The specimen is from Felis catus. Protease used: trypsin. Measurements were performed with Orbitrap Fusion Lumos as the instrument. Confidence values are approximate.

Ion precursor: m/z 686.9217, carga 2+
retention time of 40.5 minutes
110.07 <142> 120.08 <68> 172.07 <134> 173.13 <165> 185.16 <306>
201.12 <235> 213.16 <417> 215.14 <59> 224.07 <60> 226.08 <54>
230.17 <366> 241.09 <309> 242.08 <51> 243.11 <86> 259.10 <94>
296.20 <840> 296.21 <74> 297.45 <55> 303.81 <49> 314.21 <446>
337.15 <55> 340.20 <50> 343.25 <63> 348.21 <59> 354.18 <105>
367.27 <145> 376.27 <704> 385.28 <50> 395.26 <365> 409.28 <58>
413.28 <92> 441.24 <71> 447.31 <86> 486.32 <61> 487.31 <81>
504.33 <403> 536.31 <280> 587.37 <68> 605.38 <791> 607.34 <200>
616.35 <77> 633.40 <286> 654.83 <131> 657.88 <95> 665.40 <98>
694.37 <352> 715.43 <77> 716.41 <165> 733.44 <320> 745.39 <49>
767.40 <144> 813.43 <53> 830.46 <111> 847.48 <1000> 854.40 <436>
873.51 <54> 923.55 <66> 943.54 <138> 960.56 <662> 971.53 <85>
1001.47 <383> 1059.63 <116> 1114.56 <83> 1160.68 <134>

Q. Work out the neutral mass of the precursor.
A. 1371.829 Da [(m/z − 1.00728) × 2].

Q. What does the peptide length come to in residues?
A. Its length is 10 residues.

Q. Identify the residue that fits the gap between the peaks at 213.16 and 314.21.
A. Measured gap 101.05 versus residue mass 101.05: a match to threonine (T).

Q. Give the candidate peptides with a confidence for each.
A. VLTVINQTQK(tmt)
Certainty: 99%

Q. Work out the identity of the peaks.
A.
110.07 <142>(n/a) 120.08 <68>(n/a) 172.07 <134>(n/a) 173.13 <165>(int TV-28) 185.16 <306>(a(2))
201.12 <235>(int TV) 213.16 <417>(b(2)) 215.14 <59>(int LT) 224.07 <60>(n/a) 226.08 <54>(n/a)
230.17 <366>(whole tag) 241.09 <309>(n/a) 242.08 <51>(n/a) 243.11 <86>(int NQ) 259.10 <94>(n/a)
296.20 <840>(b(3)-18) 296.21 <74>(n/a) 297.45 <55>(n/a) 303.81 <49>(n/a) 314.21 <446>(b(3))
337.15 <55>(n/a) 340.20 <50>(n/a) 343.25 <63>(n/a) 348.21 <59>(n/a) 354.18 <105>(n/a)
367.27 <145>(n/a) 376.27 <704>(y(1)) 385.28 <50>(a(4)) 395.26 <365>(b(4)-18) 409.28 <58>(n/a)
413.28 <92>(b(4)) 441.24 <71>(n/a) 447.31 <86>(n/a) 486.32 <61>(y(2)-18) 487.31 <81>(y(2)-17)
504.33 <403>(y(2)) 536.31 <280>(n/a) 587.37 <68>(y(3)-18) 605.38 <791>(y(3)) 607.34 <200>(n/a)
616.35 <77>(n/a) 633.40 <286>(n/a) 654.83 <131>(n/a) 657.88 <95>(n/a) 665.40 <98>(n/a)
694.37 <352>(n/a) 715.43 <77>(y(4)-18) 716.41 <165>(y(4)-17) 733.44 <320>(y(4)) 745.39 <49>(n/a)
767.40 <144>(n/a) 813.43 <53>(n/a) 830.46 <111>(y(5)-17) 847.48 <1000>(y(5)) 854.40 <436>(n/a)
873.51 <54>(n/a) 923.55 <66>(n/a) 943.54 <138>(y(6)-17) 960.56 <662>(y(6)) 971.53 <85>(n/a)
1001.47 <383>(n/a) 1059.63 <116>(y(7)) 1114.56 <83>(n/a) 1160.68 <134>(y(8))

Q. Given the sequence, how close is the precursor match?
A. Against the calculated m/z of 686.9217, the error is 0.0 ppm.

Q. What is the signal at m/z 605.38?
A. m/z 605.38 is due to y(3), that is, the last 3 residues (TQK), charge 1+.

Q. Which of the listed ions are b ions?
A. b2, b3 and b4.

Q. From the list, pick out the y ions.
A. y1, y2, y3, y4, y5, y6, y7 and y8.